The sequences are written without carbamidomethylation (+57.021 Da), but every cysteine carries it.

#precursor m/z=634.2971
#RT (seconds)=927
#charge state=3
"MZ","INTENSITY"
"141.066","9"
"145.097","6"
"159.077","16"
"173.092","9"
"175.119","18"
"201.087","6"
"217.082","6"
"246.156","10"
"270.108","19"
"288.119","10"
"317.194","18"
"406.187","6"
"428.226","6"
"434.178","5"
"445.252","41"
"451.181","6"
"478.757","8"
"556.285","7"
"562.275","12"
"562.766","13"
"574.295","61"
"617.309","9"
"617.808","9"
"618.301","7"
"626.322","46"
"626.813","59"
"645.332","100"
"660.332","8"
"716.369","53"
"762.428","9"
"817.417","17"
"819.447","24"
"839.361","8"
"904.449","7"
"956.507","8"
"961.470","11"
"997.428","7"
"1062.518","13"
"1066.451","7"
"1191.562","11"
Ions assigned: 645.332: y6, 574.295: y5, 716.369: y7, 445.252: y4, 270.108: b3-H2O, 317.194: y3, 175.119: y1, 817.417: y8, 159.077: b2, 1062.518: y11, 961.470: y10, 1191.562: y12, 288.119: b3, 246.156: y2, 141.066: b2-H2O, 173.092: internal TA, 660.332: y13^2+, 839.361: b7, 556.285: y5-H2O, 1066.451: b10-H2O, 997.428: b9, 904.449: y9, 451.181: b4, 428.226: y4-NH3, 201.087: internal AE, 217.082: internal SE, 145.097: internal TA-CO
Proposed sequence: ASEYMKETGSTAAEQAAR
Confidence: very strong, 99%
Other possibilities: none
PTMs: none; Calculated monoisotopic mass: 1899.8633 Da; Precursor mass error: +3.3 ppm; Explained intensity: 70%; Bond coverage: 16 of 17; Observed mass: 1899.869 Da

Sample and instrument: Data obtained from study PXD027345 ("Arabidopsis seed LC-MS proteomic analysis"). Sample source (organism): Arabidopsis thaliana. Experimental condition: strain: Columbia-0; material: germinating seeds; genotype: wild type; extract: total protein, chloroform/methanol precipitation, tryptic digest. Protein cleavage by trypsin. MS/MS on Q Exactive HF, fragmentation by HCD.